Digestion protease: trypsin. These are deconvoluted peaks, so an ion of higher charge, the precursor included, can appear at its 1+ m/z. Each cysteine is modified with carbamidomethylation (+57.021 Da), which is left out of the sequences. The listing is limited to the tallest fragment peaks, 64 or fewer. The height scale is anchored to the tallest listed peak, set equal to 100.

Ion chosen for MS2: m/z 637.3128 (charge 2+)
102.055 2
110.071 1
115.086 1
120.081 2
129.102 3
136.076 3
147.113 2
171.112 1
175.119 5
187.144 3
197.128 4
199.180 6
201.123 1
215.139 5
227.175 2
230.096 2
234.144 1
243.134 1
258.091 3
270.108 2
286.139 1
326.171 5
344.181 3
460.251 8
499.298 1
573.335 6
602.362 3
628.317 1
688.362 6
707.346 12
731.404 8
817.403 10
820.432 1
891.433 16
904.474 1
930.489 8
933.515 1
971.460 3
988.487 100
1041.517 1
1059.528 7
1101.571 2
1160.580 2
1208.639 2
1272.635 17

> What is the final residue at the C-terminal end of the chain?
Arginine, i.e. R.

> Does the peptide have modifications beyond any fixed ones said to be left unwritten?
Negative.

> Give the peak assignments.
102.055 imm(E), 175.119 y1, 199.180 internal LL-CO, 201.123 internal SL, 227.175 internal LL, 230.096 internal PC-CO, 258.091 internal PC, 286.139 b3, 326.171 internal DIP, 602.362 y5, 731.404 y6, 891.433 y7, 971.460 y8-NH3, 988.487 y8, 1101.571 y9

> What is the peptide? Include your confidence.
GDIPCENSLLR
Conf.: almost certain, 99%